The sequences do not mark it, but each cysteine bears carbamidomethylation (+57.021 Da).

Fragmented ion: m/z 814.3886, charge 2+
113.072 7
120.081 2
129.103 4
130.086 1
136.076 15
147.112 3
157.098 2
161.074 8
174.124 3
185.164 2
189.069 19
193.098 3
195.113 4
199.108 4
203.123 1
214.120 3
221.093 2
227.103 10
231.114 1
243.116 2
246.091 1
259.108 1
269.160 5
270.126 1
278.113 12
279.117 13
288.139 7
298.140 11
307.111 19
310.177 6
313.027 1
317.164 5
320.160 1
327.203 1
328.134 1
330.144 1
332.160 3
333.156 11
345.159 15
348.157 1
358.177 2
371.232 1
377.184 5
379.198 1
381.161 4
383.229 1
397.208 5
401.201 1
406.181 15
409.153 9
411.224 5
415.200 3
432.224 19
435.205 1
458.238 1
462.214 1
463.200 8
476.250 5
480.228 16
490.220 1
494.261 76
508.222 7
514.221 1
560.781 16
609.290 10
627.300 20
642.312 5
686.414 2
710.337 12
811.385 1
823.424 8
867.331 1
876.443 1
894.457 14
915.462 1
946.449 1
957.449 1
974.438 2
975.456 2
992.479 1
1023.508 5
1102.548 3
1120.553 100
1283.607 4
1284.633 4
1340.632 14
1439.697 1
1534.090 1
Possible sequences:
1. GMVGYPEALTDPSYK: 99%
Chemical formula: C73H110N16O24S; Calculated mass: 1626.7600 Da; Error: +1.7 ppm; Matched intensity: 71%; Protein's organism: Homo sapiens
Annotated peaks:
147.11: y1
310.18: y2
397.21: y3
494.26: y4
609.29: y5
710.34: y6
823.42: y7
894.46: y8
1023.51: y9
1120.55: y10
560.78: y10 2+
1283.61: y11
642.31: y11 2+
1340.63: y12
1439.70: y13
189.07: b2
288.14: b3
345.16: b4
508.22: b5
129.10: y1-H2O
130.09: y1-NH3
379.20: y3-H2O
476.25: y4-H2O
876.44: y8-H2O
1102.55: y10-H2O
270.13: b3-H2O
161.07: a2
317.16: a4
480.23: a5
157.10: int VG
193.10: int GY-CO
199.11: int PE-CO
221.09: int GY
227.10: int PE
298.14: int PEA
320.16: int VGY
330.14: int PSY-H2O
348.16: int PSY
401.20: int ALTD
411.22: int PEAL
627.30: int PEALTD
136.08: Y immonium

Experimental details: Sample: Homo sapiens. Which fragmentation method? HCD.